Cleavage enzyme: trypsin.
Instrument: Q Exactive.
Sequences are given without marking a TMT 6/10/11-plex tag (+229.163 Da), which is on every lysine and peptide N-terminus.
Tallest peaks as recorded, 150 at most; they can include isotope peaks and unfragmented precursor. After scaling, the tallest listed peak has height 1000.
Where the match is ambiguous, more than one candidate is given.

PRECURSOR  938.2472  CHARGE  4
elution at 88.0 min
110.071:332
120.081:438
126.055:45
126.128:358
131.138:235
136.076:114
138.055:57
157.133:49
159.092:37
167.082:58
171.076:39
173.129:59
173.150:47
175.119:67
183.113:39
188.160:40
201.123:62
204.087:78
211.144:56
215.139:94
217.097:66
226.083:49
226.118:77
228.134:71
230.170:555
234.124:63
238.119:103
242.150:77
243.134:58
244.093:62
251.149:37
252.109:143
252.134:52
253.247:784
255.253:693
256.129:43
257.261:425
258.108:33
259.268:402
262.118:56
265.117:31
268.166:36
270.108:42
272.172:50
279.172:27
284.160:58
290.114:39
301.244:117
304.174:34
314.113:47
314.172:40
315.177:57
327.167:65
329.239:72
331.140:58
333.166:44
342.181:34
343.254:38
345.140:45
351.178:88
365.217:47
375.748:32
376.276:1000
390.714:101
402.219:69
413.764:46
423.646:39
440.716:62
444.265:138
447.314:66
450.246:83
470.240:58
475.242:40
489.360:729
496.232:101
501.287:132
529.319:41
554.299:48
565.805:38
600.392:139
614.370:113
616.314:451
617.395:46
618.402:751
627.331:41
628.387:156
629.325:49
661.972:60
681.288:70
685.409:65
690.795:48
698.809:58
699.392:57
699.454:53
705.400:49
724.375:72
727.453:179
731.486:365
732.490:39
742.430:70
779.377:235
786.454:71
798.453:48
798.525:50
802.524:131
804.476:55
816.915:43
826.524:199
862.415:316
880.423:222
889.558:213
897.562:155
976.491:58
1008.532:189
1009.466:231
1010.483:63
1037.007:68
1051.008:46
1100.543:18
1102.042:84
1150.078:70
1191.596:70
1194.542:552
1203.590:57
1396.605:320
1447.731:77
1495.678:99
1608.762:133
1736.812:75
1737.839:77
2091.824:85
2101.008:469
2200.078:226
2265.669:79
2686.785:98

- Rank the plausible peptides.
  VDGDYTENASDVLQIHNVVTSLNFSAIEIK
Certainty: near certain

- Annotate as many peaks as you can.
  m/z 376.276: y1
m/z 618.402: y3
m/z 489.360: y2
m/z 230.170: tag ion
m/z 1194.542: b9
m/z 2101.008: b17
m/z 616.314: b4
m/z 120.081: imm. F
m/z 731.486: y4
m/z 126.128: reporter
m/z 110.071: imm. H
m/z 1396.605: b11
m/z 862.415: b6-H2O
m/z 779.377: b5
m/z 131.138: reporter
m/z 1009.466: b7
m/z 2200.078: b18
m/z 880.423: b6
m/z 889.558: y6
m/z 252.109: int(HN)
m/z 600.392: y3-H2O
m/z 444.265: b2
m/z 1608.762: b13
m/z 501.287: b3
m/z 802.524: y5
m/z 301.244: a1
m/z 136.076: imm. Y
m/z 1495.678: b12
m/z 215.139: int(IE-CO)
m/z 351.178: int(HNV)
m/z 450.246: int(HNVV)
m/z 242.150: int(LQ)
m/z 1736.812: b14
m/z 329.239: b1
m/z 228.134: int(LN)
m/z 1191.596: b20-H2O^2
m/z 1150.078: b19^2
m/z 234.124: int(NF-CO)
m/z 244.093: int(EN)
m/z 201.123: int(VT)
m/z 173.129: int(VT-CO)
m/z 243.134: int(IE)
m/z 262.118: int(NF)
m/z 226.083: int(EN-H2O)
m/z 1051.008: b17^2
m/z 345.140: int(TEN)
m/z 314.172: int(AIE)
m/z 183.113: int(VT-H2O)
m/z 732.490: y4+i
m/z 251.149: int(IH)
m/z 265.117: int(YT)
m/z 1100.543: b18^2

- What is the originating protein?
  G3BP-like protein (KIW84_031958, A0A9D5AY48, Pisum sativum), residues 46 to 75.

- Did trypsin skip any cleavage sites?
  It has none.